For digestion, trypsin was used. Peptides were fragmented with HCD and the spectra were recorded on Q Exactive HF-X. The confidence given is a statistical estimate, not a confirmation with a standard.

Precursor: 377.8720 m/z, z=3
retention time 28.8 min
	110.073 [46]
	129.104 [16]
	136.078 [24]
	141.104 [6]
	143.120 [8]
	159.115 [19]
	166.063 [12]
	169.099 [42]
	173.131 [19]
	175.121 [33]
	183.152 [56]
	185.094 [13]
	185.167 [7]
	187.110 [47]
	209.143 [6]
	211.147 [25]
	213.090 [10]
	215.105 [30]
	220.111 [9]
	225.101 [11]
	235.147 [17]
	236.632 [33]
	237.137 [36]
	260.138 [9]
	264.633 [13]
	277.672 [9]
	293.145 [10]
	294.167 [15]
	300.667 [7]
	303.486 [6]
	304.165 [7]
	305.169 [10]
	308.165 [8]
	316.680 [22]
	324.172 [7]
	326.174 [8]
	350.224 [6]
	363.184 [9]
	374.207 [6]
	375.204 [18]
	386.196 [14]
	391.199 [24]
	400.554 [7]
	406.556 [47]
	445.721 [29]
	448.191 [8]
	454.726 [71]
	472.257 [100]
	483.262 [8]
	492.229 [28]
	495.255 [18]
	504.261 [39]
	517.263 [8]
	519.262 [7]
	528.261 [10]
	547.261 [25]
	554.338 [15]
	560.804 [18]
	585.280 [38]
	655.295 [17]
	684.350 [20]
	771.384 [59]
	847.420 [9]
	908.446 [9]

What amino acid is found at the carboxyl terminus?
Arginine (R)

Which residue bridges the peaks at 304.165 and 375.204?
Gap 71.039: alanine (A), residue mass 71.037.

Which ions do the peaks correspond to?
{"y1": 175.12, "y4++": 236.63, "y2": 304.17, "a3": 305.17, "y3": 375.20, "b4": 448.19, "y4": 472.26, "b5-CH4SO": 483.26, "a5": 519.26, "b5": 547.26}

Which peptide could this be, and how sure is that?
GM[Oxidation]KDVLPAER (confidence 99%)